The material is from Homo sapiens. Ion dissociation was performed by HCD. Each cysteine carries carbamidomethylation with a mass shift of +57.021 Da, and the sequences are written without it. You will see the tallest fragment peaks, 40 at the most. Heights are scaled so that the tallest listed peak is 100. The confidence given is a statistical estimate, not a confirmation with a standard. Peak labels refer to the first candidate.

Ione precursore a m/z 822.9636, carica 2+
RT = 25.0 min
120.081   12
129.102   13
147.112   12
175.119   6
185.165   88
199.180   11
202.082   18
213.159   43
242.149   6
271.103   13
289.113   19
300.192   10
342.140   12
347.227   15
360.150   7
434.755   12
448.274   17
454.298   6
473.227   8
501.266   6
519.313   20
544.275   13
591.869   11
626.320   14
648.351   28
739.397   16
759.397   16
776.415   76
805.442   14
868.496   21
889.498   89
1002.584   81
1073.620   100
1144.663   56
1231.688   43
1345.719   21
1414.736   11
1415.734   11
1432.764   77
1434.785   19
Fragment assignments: 147.11 y1 +K, 347.23 y3 +TV, 448.27 y4 +T, 519.31 y5 +A, 648.35 y6 +Q[Deamidated], 776.42 y7 +Q, 889.50 y8 +I, 1002.58 y9 +L, 1073.62 y10 +A, 1144.66 y11 +A, 1231.69 y12 +S, 1345.72 y13 +N, 1432.76 y14 +S, 213.16 b2 +LV, 300.19 b3 +S, 501.27 b5 +NS, 129.10 y1-18, 1415.73 y14-17, 626.32 b7-17, 739.40 b8-17, 185.17 a2, 202.08 int. SN, 242.15 int. IQ, 271.10 int. SNS-18, 289.11 int. SNS, 360.15 int. SNSA
Assignment: LVSNSAALIQQ[Deamidated]ATTVK - 98%
Molecular formula: C71H125N19O25
Calculated monoisotopic mass: 1643.9094 Da
Precursor mass error: +2.0 ppm
Backbone bonds with an ion: 13 of 15
Protein match: Large ribosomal subunit protein uL6 (RPL9, P32969)
Species: Homo sapiens
Measured neutral mass: 1643.913 Da